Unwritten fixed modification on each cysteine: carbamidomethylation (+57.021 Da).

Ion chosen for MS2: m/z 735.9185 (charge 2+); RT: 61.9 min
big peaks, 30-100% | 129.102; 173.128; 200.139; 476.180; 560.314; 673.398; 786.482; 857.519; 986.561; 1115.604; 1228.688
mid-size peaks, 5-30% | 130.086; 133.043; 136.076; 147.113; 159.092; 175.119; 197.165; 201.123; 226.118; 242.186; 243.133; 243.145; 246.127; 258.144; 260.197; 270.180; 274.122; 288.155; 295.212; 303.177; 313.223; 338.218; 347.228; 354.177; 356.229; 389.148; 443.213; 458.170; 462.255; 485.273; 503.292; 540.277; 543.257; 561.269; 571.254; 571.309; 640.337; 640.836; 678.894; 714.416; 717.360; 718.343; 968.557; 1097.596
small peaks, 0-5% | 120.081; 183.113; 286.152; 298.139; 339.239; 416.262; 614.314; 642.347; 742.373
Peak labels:
- 175.119: y1 +R
- 303.177: y3 +GA
- 416.262: y4 +I
- 503.292: y5 +S
- 560.314: y6 +G
- 673.398: y7 +L
- 786.482: y8 +I
- 857.519: y9 +A
- 986.561: y10 +E
- 1115.604: y11 +E
- 1228.688: y12 +L
- 678.894: y13(2+) +K
- 243.145: b2 +(+43.01)-AK
- 356.229: b3 +L
- 485.273: b4 +E
- 614.314: b5 +E
- 286.152: y3-17
- 1097.596: y11-18
- 226.118: b2-17
- 338.218: b3-18
- 173.128: internal SI-28
- 183.113: internal SI-18
- 201.123: internal SI
- 242.186: internal KL
- 243.133: internal LE
- 258.144: internal LGS
- 443.213: internal LEEA
Candidate sequences:
- (+43.01)-AKLEEAILGSIGAR (confidence 0.99)
Modifications: carbamylation on the N-terminus; Intensity explained: 57%; Protein match: Dedicator of cytokinesis protein 7 (DOCK7, Q96N67); Location: 1394-1407; Neutral mass: 1469.822 Da

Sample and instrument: organism=Homo sapiens. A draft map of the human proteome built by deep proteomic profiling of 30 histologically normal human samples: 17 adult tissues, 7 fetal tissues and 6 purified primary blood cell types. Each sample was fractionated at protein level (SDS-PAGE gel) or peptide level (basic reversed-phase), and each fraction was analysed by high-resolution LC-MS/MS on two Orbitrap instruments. Conditions of this sample: clinical group: histologically normal; time: fetal; material: testis; extract: basic reversed-phase peptide fractionation; method: basic reversed-phase fractionation, LTQ Orbitrap Elite; fraction: 22. Digestion protease: trypsin. The method of fragmentation was HCD.